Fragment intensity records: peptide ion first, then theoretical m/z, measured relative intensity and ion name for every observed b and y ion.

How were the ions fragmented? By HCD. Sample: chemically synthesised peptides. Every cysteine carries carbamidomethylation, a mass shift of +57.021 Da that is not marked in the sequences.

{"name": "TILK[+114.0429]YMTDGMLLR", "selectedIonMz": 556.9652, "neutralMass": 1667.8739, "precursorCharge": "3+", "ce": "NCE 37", "ms2": [[175.119,320,"y1"],[201.147,20,"y3^2"],[215.139,360,"b2"],[288.203,130,"y2"],[401.287,210,"y3"],[532.328,110,"y4"],[589.349,999,"y5"],[671.336,80,"y10^2"],[704.376,500,"y6"],[727.878,30,"y11^2"],[805.424,619,"y7"],[936.464,470,"y8"],[1099.527,779,"y9"]]}

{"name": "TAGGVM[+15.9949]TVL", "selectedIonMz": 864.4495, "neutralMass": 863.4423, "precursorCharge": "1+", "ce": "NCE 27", "ms2": [[231.170,20,"y2"],[287.135,140,"b4"],[386.203,420,"b5"],[479.253,739,"y4"],[533.239,539,"b6"],[578.322,60,"y5"],[634.286,599,"b7"],[692.365,200,"y7"],[733.355,999,"b8"],[763.402,60,"y8"]]}

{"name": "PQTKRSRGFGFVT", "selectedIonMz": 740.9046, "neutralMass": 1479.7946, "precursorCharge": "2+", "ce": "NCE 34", "ms2": [[120.066,100,"y1"],[219.134,100,"y2"],[226.119,999,"b2"],[327.166,200,"b3"],[427.751,200,"b7^2"],[577.825,100,"y10^2"],[611.362,100,"b5"],[628.349,100,"y11^2"],[631.841,500,"b11^2"],[681.375,699,"b12^2"],[692.378,200,"y12^2"],[870.447,200,"y8"]]}

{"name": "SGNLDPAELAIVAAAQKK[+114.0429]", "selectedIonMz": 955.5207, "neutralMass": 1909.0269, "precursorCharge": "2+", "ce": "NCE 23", "ms2": [[259.104,160,"b3"],[261.156,140,"y1"],[372.188,130,"b4"],[389.251,120,"y2"],[487.215,799,"b5"],[517.309,100,"y3"],[588.346,280,"y4"],[659.383,310,"y5"],[712.417,619,"y13^2"],[730.421,480,"y6"],[769.930,200,"y14^2"],[784.347,210,"b8"],[826.473,110,"y15^2"],[829.489,440,"y7"],[883.494,110,"y16^2"],[897.431,210,"b9"],[942.573,310,"y8"],[968.468,240,"b10"],[1013.610,360,"y9"],[1081.552,310,"b11"],[1126.694,230,"y10"],[1180.621,250,"b12"],[1251.658,140,"b13"],[1255.737,130,"y11"],[1322.695,100,"b14"],[1326.774,40,"y12"],[1393.732,60,"b15"],[1423.827,999,"y13"],[1521.791,30,"b16"],[1538.854,180,"y14"],[1649.886,30,"b17"]]}

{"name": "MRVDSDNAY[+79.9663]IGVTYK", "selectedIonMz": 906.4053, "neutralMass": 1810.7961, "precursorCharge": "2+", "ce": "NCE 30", "ms2": [[147.113,460,"y1"],[288.149,110,"b2"],[310.176,789,"y2"],[411.224,999,"y3"],[502.244,509,"b4"],[510.292,130,"y4"],[566.710,330,"b9^2"],[567.314,470,"y5"],[589.276,90,"b5"],[651.763,150,"b11^2"],[680.398,200,"y6"],[704.303,579,"b6"],[751.821,170,"b13^2"],[818.346,160,"b7"],[889.383,420,"b8"],[923.427,100,"y7"],[1108.507,200,"y9"],[1132.413,460,"b9"],[1245.497,290,"b10"],[1302.518,320,"b11"],[1310.566,110,"y11"],[1401.587,390,"b12"],[1502.635,70,"b13"]]}

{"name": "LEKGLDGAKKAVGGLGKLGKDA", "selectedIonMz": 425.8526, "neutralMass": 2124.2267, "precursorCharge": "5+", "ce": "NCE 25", "ms2": [[205.082,125,"y2"],[243.134,229,"b2"],[252.145,208,"y5^2"],[316.192,42,"y6^2"],[328.684,208,"b6^2"],[333.177,62,"y3"],[344.703,125,"y7^2"],[347.541,42,"b10^3"],[371.229,42,"b3"],[390.198,395,"y4"],[401.245,104,"y8^2"],[404.243,42,"b12^3"],[405.247,83,"y13^3"],[423.250,62,"b13^3"],[428.250,125,"b4"],[429.756,83,"y9^2"],[447.945,83,"y14^3"],[458.267,500,"y10^2"],[471.624,62,"y15^3"],[479.952,21,"b15^3"],[490.631,812,"y16^3"],[498.959,62,"b16^3"],[503.282,333,"y5"],[507.801,187,"y11^2"],[520.809,42,"b10^2"],[528.974,999,"y17^3"],[541.334,146,"b5"],[541.658,125,"b17^3"],[543.319,187,"y12^2"],[556.327,42,"b11^2"],[566.668,21,"y18^3"],[585.676,416,"y19^3"],[598.360,42,"b19^3"],[607.367,125,"y13^2"],[656.361,62,"b6"],[662.883,62,"b14^2"],[671.414,42,"y14^2"],[688.399,125,"y7"],[747.936,42,"b16^2"],[792.957,62,"y17^2"],[915.526,62,"y10"]]}

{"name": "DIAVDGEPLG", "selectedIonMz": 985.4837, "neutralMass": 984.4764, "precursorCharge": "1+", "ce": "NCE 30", "ms2": [[189.123,90,"y2"],[229.118,290,"b2"],[286.176,999,"y3"],[300.155,799,"b3"],[399.224,160,"b4"],[514.251,40,"b5"],[571.272,70,"b6"],[686.336,10,"y7"],[700.315,70,"b7"]]}

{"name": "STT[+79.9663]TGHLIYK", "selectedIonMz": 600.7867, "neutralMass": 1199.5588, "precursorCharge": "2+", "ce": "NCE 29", "ms2": [[147.113,529,"y1"],[189.087,40,"b2"],[310.176,999,"y2"],[337.205,20,"y5^2"],[365.716,30,"y6^2"],[416.240,80,"y7^2"],[423.260,280,"y3"],[665.229,20,"b6"],[673.403,190,"y5"],[730.425,539,"y6"],[778.313,40,"b7"],[831.472,709,"y7"],[891.397,60,"b8"]]}

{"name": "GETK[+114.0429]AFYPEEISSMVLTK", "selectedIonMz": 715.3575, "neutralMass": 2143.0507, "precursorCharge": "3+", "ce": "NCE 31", "ms2": [[147.113,170,"y1"],[187.071,180,"b2"],[248.160,190,"y2"],[361.245,200,"y3"],[460.313,110,"y4"],[530.257,60,"b4"],[591.353,90,"y5"],[601.294,130,"b5"],[617.323,759,"y11^2"],[633.786,40,"b10^2"],[678.385,310,"y6"],[698.855,140,"y12^2"],[748.362,260,"b6"],[765.417,999,"y7"],[878.502,410,"y8"],[911.426,460,"b7"],[979.501,70,"y16^2"],[1007.544,390,"y9"],[1136.587,180,"y10"],[1233.640,310,"y11"],[1266.564,110,"b10"],[1396.703,30,"y12"]]}

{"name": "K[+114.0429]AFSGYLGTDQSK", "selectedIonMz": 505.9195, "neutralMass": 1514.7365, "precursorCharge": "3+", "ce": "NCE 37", "ms2": [[147.113,90,"y1"],[234.145,180,"y2"],[289.643,20,"y5^2"],[314.182,90,"b2"],[362.203,140,"y3"],[461.251,80,"b3"],[477.230,200,"y4"],[548.283,50,"b4"],[578.278,160,"y5"],[605.304,440,"b5"],[635.299,999,"y6"],[748.384,160,"y7"],[768.367,480,"b6"]]}

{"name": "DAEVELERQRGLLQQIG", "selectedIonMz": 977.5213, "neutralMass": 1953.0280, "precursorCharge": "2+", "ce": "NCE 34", "ms2": [[187.071,140,"b2"],[189.123,50,"y2"],[316.114,330,"b3"],[317.182,40,"y3"],[415.182,110,"b4"],[445.241,30,"y4"],[544.225,80,"b5"],[584.849,370,"y10^2"],[613.810,80,"b10^2"],[642.321,30,"b11^2"],[649.370,30,"y11^2"],[657.309,30,"b6"],[698.863,30,"b12^2"],[705.912,270,"y12^2"],[755.405,50,"b13^2"],[770.434,40,"y13^2"],[786.352,20,"b7"],[819.434,70,"b14^2"],[819.968,390,"y14^2"],[883.463,110,"b15^2"],[920.008,999,"y16^2"],[940.005,80,"b16^2"],[942.453,50,"b8"],[1012.590,60,"y9"],[1070.511,20,"b9"],[1226.612,20,"b10"]]}